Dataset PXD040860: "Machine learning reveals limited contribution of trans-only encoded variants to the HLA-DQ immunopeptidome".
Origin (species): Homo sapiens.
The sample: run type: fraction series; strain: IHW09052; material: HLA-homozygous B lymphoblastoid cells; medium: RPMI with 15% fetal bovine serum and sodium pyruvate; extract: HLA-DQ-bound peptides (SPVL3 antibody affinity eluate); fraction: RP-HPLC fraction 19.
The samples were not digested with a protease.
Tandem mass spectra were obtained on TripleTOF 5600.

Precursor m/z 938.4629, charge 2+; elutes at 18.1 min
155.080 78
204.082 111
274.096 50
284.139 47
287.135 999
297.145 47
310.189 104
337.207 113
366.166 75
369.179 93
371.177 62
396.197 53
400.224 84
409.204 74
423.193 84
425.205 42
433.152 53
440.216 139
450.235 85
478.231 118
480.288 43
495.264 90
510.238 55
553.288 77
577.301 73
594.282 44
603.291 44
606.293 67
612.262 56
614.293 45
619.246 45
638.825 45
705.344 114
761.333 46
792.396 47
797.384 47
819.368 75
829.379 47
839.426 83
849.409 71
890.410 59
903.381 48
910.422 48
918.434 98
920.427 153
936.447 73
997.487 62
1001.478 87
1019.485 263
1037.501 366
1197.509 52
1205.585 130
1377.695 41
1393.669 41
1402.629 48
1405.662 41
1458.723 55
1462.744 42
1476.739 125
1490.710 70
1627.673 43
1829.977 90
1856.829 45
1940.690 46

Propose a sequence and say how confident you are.
VPPDPAQSGSTPAAEALPGGG
Certainty: secure
Runners-up: none found

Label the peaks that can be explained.
287.135 -> y4, 369.179 -> internal PAAE, 400.224 -> y5, 409.204 -> b4, 440.216 -> internal PAAEA, 478.231 -> internal PPDPA, 577.301 -> b6, 606.293 -> internal PPDPAQ, 705.344 -> b7, 792.396 -> b8, 839.426 -> y10, 849.409 -> b9, 918.434 -> b10-H2O, 936.447 -> b10, 1019.485 -> b11-H2O, 1037.501 -> b11, 1205.585 -> b13, 1405.662 -> b15

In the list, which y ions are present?
y4, y5 and y10.

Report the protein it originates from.
Integral membrane protein DGCR2/IDD (DGCR2, P98153), residues 519 to 539.

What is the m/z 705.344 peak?
The identity of the m/z 705.344 peak is b7: the first 7 residues (VPPDPAQ), charge 1+.

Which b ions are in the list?
b4, b6, b7, b8, b9, b10, b11, b13 and b15.